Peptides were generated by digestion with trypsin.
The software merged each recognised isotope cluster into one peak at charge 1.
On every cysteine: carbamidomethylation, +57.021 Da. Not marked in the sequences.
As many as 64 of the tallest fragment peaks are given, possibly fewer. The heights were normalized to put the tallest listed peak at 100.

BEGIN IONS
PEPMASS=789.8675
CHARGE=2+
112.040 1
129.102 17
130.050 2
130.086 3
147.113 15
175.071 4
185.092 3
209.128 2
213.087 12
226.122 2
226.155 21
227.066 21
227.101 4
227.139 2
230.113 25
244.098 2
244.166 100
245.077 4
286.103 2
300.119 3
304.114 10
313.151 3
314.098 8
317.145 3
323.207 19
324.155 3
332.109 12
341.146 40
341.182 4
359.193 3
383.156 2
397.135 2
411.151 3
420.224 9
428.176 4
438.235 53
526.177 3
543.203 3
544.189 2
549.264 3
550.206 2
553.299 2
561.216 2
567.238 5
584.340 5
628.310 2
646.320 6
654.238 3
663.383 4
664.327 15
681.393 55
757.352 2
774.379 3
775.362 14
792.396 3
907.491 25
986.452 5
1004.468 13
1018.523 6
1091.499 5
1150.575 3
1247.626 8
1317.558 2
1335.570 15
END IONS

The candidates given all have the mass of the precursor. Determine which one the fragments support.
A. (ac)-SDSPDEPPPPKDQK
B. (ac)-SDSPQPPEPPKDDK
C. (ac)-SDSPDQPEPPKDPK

C ((ac)-SDSPDQPEPPKDPK). Counting the matched b and y ions gives 7 for A, 6 for B and 13 for C.

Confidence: 99%
Peaks accounted for:
244.166: y2
681.393: y6
438.235: internal PPKD
341.146: internal PDQ
907.491: y8
226.155: y2-H2O
227.066: b2-H2O
323.207: internal PPK
129.102: y1-H2O
147.113: y1
664.327: internal PEPPKD
1335.570: b12
213.087: internal PD
332.109: b3
304.114: a3
1247.626: y11
314.098: b3-H2O
1018.523: y9-NH3
584.340: y5
567.238: internal PDQPE
245.077: b2
227.101: internal PE
428.176: internal SPDQ
663.383: y6-H2O
341.182: y3-H2O
130.086: y1-NH3
185.092: internal SP
300.119: internal DSP
359.193: y3
526.177: b5-H2O
1150.575: y10
411.151: b4-H2O
324.155: internal PEP
654.238: b6-H2O
1317.558: b12-H2O
544.189: b5
130.050: b1
227.139: y2-NH3